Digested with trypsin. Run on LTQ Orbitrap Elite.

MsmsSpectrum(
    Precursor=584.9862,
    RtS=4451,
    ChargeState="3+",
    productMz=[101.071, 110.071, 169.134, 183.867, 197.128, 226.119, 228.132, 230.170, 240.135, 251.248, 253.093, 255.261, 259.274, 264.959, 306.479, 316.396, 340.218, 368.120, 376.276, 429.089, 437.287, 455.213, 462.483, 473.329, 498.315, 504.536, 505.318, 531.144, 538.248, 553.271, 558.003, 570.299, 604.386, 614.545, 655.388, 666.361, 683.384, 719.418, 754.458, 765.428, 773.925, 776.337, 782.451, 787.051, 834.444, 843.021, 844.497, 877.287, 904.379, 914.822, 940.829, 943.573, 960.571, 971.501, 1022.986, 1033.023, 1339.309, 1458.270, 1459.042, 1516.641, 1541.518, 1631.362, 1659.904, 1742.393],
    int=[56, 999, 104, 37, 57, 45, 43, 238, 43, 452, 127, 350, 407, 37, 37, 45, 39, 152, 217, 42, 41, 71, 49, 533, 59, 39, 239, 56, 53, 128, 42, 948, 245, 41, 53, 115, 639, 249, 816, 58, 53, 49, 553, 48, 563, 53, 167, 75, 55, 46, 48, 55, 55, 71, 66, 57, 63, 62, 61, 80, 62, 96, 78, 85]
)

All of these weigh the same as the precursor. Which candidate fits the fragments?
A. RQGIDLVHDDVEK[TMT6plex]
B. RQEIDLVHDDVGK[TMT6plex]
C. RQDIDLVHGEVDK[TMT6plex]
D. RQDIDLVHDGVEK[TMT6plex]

A.

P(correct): 99%
Matched peaks: imm. Q at 101.071, imm. H at 110.071, tag ion at 230.170, int(HD) at 253.093, int(HDD) at 368.120, y1 at 376.276, y2 at 505.318, b5-NH3 at 553.271, b5 at 570.299, y3 at 604.386, a6 at 655.388, b6-NH3 at 666.361, b6 at 683.384, y4 at 719.418, a7 at 754.458, b7-NH3 at 765.428, b7 at 782.451, y5 at 834.444, y6 at 971.501